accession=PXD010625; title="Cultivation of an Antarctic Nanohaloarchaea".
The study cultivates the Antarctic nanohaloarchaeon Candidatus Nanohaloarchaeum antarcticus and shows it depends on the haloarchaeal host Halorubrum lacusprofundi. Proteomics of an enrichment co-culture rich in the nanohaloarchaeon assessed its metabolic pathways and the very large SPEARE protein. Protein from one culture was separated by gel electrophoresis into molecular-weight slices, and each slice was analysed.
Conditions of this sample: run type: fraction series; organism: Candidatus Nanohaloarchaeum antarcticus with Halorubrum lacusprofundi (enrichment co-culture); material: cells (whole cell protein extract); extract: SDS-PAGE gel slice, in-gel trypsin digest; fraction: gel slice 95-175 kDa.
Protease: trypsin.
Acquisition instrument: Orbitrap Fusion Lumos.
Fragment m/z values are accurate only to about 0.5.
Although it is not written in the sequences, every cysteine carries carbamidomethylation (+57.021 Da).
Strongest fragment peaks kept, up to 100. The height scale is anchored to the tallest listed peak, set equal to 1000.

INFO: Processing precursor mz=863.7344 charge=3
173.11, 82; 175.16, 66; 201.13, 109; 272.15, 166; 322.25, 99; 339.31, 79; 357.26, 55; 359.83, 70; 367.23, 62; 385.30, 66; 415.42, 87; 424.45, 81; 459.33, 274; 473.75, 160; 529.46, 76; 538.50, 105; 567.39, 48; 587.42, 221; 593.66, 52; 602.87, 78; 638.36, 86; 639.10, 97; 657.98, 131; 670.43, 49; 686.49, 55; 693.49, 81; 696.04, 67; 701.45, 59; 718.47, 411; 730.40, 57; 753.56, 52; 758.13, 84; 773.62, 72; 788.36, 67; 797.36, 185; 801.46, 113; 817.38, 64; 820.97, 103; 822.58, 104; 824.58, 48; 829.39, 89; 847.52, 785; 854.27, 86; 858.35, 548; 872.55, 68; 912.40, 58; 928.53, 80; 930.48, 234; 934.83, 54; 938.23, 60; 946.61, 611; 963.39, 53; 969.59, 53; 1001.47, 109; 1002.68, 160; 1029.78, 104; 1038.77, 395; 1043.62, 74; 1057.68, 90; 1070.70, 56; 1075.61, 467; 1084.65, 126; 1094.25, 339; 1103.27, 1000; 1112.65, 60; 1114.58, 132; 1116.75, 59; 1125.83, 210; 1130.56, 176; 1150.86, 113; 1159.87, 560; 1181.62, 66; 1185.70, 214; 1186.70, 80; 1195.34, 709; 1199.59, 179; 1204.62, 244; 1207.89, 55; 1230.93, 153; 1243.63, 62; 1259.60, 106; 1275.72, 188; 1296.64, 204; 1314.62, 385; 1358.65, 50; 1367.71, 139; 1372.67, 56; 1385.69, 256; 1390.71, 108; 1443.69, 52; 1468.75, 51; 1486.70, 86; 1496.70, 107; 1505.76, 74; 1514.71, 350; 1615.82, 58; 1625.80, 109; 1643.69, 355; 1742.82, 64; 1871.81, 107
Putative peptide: EAAIEALRDDDDAEEVEMKHFR
ID confidence: secure
Modifications: none
Mass error: +0.0 ppm
Share of listed intensity explained: 74%
Order not shown by the fragments: A6-D9
Fragment assignments: y18^2+ = 1103.27, y6 = 847.52, y20^2+ = 1195.34, y7 = 946.61, y19^2+ = 1159.87, y8 = 1075.61, y5 = 718.47, y17^2+ = 1038.77, b12 = 1314.62, b15 = 1643.69, b14 = 1514.71, y18-H2O^2+ = 1094.25, y3 = 459.33, b13 = 1385.69, y9 = 1204.62, y4 = 587.42, b12-H2O = 1296.64, y10 = 1275.72, y20^3+ = 797.36, b11 = 1199.59, b3 = 272.15, y7^2+ = 473.75, y21^2+ = 1230.93, b13-H2O = 1367.71, b12^2+ = 657.98, b10 = 1084.65, b2 = 201.13, b15-H2O = 1625.80, y11 = 1390.71, b14-H2O = 1496.70, b17 = 1871.81, y8^2+ = 538.50, b15^2+ = 822.58, y17-H2O^2+ = 1029.78, y21^3+ = 820.97, y2 = 322.25, y6-H2O = 829.39, y10^2+ = 638.36, b14^2+ = 758.13, a2 = 173.11, b13^2+ = 693.49, y6^2+ = 424.45, y7-H2O = 928.53, y9^2+ = 602.87, y12 = 1505.76, y5^2+ = 359.83, y11^2+ = 696.04, b11-H2O = 1181.62, b4 = 385.30, y1 = 175.16, b16 = 1742.82, b4-H2O = 367.23, y5-NH3 = 701.45, y11-H2O = 1372.67, a4 = 357.26, b9 = 969.59, y12^2+ = 753.56, a7 = 670.43, b6-H2O = 567.39